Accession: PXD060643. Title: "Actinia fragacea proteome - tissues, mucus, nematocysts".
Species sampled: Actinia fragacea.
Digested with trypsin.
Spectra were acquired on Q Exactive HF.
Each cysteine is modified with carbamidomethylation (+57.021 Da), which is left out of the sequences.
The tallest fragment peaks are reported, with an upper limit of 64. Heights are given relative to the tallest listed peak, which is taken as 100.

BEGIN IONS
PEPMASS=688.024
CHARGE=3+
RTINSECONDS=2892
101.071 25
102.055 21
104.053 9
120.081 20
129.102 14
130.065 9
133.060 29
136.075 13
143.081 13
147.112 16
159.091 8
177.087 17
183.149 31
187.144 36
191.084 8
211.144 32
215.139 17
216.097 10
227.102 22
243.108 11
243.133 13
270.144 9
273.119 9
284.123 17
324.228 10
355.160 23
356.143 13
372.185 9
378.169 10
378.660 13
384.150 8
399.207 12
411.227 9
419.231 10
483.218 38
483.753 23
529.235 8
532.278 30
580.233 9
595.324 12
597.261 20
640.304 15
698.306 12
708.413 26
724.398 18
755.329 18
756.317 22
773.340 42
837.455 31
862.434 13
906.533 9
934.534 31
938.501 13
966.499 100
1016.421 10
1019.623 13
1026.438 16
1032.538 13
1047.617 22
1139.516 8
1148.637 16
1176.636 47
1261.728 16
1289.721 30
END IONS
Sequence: NQRPVIEEPIIPEGAQNTG
Reliability: 0.99
Monoisotopic mass: 2061.0491 Da; Bonds covered: 10 of 18; Protein: Uncharacterized protein LOC116303478 isoform X1 (LOC116303478, A0A6P8IRM0); Measured neutral mass: 2061.050 Da; Stretches of unproven order: N1-Q2, P4-V5, P12-N17, T18-G19
Identified fragments:
mz,ion
177.087,y2
773.340,y8
243.108,b2
399.207,b3
595.324,b5
708.413,b6
837.455,b7
419.231,b7²⁺
966.499,b8
483.753,b8²⁺
532.278,b9²⁺
1176.636,b10
1289.721,b11
273.119,y3-H2O
529.235,y6-H2O
755.329,y8-H2O
756.317,y8-NH3
938.501,a8
1148.637,a10
1261.728,a11
284.123,int PEG
324.228,int PII
355.160,int PEGA
356.143,int EEP
483.218,int PEGAQ
597.261,int PEGAQN
101.071,imm Q
102.055,imm E